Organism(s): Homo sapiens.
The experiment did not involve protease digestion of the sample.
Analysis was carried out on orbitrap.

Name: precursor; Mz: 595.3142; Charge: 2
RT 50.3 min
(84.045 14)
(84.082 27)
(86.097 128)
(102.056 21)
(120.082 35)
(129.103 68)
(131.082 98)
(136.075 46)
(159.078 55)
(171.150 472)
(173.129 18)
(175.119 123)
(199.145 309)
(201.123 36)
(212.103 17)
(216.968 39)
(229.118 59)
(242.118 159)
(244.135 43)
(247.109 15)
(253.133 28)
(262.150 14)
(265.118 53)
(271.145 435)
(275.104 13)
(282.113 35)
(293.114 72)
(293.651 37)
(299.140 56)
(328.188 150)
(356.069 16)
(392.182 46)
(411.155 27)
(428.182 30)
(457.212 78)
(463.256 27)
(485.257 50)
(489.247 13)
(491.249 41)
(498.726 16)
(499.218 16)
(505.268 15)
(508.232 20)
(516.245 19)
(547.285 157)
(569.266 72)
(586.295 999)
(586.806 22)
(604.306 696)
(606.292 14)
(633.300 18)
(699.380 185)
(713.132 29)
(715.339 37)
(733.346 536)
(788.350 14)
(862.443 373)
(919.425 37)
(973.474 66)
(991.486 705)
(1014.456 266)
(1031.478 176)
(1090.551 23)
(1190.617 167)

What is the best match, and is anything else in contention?
VVEYIPNAER
Assignment confidence: firm, 99%
Alternatives: none close

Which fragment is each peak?
586.295 = y5 | 991.486 = y8 | 171.150 = a2 | 862.443 = y7 | 199.145 = b2 | 699.380 = y6 | 328.188 = b3 | 86.097 = immonium L/I | 175.119 = y1 | 569.266 = y5-NH3 | 293.114 = internal EY | 973.474 = y8-H2O | 229.118 = internal VE | 265.118 = internal EY-CO | 392.182 = internal VEY | 136.075 = immonium Y | 491.249 = b4 | 293.651 = y5(2+) | 201.123 = internal VE-CO | 463.256 = a4 | 1090.551 = y9 | 586.806 = precursor-NH3(2+) | 102.056 = immonium E | 212.103 = internal PN | 505.268 = internal VEYI | 84.045 = immonium E-H2O | 275.104 = internal EY-H2O | 489.247 = y4

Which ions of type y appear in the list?
y1, y4, y5, y6, y7, y8 and y9.

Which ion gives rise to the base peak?
m/z 586.295, ion y5, the last 5 residues (PNAER), charge 1+.